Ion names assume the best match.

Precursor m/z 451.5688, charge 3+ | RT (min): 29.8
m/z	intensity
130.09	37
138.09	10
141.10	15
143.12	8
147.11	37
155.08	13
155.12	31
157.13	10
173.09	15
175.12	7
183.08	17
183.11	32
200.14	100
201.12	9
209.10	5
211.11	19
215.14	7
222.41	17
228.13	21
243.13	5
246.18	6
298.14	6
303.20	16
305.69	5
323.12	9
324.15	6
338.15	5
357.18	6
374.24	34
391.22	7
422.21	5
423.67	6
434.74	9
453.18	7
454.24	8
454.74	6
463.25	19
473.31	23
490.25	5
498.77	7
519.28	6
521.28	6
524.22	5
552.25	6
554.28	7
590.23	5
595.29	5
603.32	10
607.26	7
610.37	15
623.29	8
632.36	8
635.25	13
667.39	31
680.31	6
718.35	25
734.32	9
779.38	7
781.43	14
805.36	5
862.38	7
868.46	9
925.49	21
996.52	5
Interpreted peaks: y1-NH3 130.09 | y1 147.11 | a2 200.14 | b2-NH3 211.11 | int. LE-CO 215.14 | b2 228.13 | int. LE 243.13 | y2 246.18 | y3 303.20 | y6(2+) 305.69 | b3 357.18 | y4 374.24 | y8(2+) 391.22 | y9(2+) 434.74 | y10-H2O(2+) 454.24 | y10-NH3(2+) 454.74 | y10(2+) 463.25 | y5 473.31 | y11-NH3(2+) 490.25 | y11(2+) 498.77 | y12-H2O(2+) 554.28 | y6 610.37 | y7 667.39 | y8 781.43 | b9-H2O 862.38 | y9 868.46 | y10 925.49 | y11 996.52
ID: NLEAGSNGHVAGVK
ID confidence: 99%
Could also be: none
Mods: none | Molecular formula: C56H93N19O20 | Theoretical neutral mass: 1351.6844 Da | Explained intensity: 57% | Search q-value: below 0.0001 | From protein: monodehydroascorbate reductase (NADH) (KK1_014061, A0A151SV13) | Location: 277-290 | Taxon: Cajanus cajan | Measured neutral mass: 1351.685 Da | Order not shown by the fragments: N1-L2

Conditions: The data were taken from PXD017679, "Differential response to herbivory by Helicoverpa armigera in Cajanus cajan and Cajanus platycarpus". In terms of species, the sample is from Cajanus cajan. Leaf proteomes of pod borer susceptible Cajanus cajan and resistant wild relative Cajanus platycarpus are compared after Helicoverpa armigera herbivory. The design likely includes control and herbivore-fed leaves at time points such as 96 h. The sample: material: leaf. Enzyme: trypsin. MS/MS acquired on Q Exactive HF.